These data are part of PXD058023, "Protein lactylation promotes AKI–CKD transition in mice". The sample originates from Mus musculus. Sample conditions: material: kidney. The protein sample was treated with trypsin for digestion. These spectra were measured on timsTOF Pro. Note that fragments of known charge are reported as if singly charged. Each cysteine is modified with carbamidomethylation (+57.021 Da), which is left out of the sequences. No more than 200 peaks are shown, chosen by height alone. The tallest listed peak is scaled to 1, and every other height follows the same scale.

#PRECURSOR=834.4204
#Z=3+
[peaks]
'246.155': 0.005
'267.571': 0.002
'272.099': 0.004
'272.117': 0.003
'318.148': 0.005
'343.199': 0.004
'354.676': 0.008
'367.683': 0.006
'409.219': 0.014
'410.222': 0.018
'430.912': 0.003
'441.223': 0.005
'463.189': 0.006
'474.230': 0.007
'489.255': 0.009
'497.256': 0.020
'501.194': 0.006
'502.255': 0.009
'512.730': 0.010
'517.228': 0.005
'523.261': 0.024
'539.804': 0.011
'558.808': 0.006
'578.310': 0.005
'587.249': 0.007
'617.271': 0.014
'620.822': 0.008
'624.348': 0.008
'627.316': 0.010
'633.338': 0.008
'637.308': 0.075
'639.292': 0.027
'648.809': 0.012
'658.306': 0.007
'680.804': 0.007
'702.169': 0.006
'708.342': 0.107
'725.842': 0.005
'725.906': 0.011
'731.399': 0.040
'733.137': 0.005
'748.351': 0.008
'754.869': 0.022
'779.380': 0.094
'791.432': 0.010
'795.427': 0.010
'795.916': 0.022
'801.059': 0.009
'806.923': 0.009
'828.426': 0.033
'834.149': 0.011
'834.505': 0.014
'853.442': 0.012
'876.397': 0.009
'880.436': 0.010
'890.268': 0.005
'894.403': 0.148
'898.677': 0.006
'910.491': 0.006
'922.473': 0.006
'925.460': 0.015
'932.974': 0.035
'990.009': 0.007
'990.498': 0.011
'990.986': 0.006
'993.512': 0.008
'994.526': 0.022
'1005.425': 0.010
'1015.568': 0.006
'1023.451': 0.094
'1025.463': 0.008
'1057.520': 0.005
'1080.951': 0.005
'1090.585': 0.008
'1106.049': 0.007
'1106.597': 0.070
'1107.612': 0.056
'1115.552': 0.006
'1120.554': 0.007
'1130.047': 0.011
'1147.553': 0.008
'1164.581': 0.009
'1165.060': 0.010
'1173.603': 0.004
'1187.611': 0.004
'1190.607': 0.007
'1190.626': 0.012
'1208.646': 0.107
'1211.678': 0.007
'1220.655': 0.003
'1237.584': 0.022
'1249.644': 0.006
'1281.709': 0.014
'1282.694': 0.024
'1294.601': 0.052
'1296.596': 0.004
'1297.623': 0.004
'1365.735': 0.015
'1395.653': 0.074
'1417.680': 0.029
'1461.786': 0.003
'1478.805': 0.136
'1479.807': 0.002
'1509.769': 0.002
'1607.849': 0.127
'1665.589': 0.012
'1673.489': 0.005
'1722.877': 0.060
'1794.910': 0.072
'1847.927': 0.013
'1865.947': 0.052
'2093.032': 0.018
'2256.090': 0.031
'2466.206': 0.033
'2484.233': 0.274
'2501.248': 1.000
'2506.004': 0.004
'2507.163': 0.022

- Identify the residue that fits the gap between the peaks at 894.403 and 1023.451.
  The gap equals 129.048 and corresponds to glutamate (E), which has a residue mass of 129.043.

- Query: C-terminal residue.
  Arginine (R).

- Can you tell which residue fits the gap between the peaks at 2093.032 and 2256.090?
  The step is 163.058; tyrosine (Y) has residue mass 163.063 and matches it.

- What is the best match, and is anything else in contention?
  QLFHPEQLITGK(hib)EDAANNYAR
Confidence: 90%

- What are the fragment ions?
  246.16: y2
409.22: y3
523.26: y4
637.31: y5
708.34: y6
354.68: y6^2
779.38: y7
894.40: y8
1023.45: y9
1237.58: y10
1294.60: y11
1395.65: y12
754.87: y13^2
880.44: b7
993.51: b8
497.26: b8^2
1106.60: b9
1478.81: b12
1607.85: b13
1722.88: b14
932.97: b16^2
990.01: b17^2
2093.03: b18
2256.09: b19
876.40: y8-H2O
1005.43: y9-H2O
639.29: y11-NH3^2
367.68: b6-H2O^2
1190.63: b10-NH3
1461.79: b12-NH3
731.40: b12-NH3^2
795.43: b13-H2O^2
795.92: b13-NH3^2
1847.93: b16-NH3
828.43: precursor-H2O^3
2501.25: precursor
1479.81: b12+i

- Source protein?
  Tubulin alpha-1A chain (Tuba1a, P68369), residues 85 to 105 (not unique: other genes encoding it, 6).